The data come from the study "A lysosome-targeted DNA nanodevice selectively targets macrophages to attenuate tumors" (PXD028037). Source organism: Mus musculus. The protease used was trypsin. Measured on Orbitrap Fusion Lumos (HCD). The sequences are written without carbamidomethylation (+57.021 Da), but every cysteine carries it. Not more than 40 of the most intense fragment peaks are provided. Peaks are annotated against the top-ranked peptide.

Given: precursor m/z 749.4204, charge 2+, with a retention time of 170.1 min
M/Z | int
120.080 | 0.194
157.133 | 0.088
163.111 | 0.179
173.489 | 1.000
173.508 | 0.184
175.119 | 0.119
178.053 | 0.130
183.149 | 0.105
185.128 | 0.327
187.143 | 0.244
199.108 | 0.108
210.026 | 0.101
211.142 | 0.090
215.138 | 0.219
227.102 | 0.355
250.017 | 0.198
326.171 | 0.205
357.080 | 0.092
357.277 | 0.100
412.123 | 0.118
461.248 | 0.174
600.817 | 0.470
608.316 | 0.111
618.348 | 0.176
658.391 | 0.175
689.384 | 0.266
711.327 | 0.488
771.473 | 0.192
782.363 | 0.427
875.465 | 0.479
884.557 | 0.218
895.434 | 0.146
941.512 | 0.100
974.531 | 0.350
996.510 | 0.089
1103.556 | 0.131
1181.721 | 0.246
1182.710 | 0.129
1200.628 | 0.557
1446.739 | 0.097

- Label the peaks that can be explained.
  618.348: y6, 689.384: y7, 875.465: y8, 974.531: y9, 1200.628: y11, 600.817: y11^2, 185.128: b2, 157.133: a2, 326.171: int(PEV)

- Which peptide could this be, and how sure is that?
  - LAIPEVWASLAEAK - 99%

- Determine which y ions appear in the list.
  y6, y7, y8, y9 and y11.

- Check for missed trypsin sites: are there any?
  The peptide contains none.